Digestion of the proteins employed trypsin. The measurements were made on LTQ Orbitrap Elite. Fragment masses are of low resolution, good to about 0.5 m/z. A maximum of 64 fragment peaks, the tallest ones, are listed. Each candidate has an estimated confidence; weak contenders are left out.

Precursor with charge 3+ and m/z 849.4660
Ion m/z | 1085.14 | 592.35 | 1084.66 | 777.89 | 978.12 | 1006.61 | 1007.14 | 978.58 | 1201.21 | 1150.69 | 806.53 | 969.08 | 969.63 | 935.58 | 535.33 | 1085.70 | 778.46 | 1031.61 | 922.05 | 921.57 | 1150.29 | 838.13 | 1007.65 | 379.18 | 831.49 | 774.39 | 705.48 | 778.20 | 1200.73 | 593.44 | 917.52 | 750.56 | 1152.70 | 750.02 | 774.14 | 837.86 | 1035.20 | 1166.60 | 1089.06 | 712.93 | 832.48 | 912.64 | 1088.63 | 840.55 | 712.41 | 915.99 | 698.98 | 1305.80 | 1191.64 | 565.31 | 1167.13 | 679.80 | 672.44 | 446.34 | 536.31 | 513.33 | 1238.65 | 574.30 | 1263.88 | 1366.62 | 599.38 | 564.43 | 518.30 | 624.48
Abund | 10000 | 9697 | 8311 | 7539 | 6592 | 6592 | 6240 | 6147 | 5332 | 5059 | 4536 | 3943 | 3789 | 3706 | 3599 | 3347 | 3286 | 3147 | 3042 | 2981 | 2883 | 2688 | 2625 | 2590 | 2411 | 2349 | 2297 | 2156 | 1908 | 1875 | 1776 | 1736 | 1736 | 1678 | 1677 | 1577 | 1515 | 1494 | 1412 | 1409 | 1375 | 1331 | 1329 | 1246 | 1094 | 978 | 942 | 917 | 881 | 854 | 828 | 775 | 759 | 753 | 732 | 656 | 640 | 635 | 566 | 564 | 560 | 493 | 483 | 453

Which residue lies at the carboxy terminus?
That is lysine (K).

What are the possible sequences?
KDVLLM[Oxidation]DVTPLSLGIETLGGVMTK (very strong, 99%)

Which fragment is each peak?
y3 (379.18), y5-NH3 (518.30), y5 (535.33), y5 isotope (536.31), y6-H2O (574.30), y6 (592.35), y6 isotope (593.44), y7 (705.48), b13-H2O++ (712.41), y8 (806.53), b7 (831.49), b7 isotope (832.48), b17-H2O++ or b8-H2O (912.64), y18++ (915.99), y9-H2O (917.52), b17++ (921.57), y9 (935.58), b18-H2O++ (969.08), b18++ (978.12), b19++ (1006.61), b9 (1031.61), b20++ (1035.20), b21++ (1084.66), y11-NH3 (1088.63), b22++ (1150.29), b23-H2O++ (1191.64), y13 (1305.80)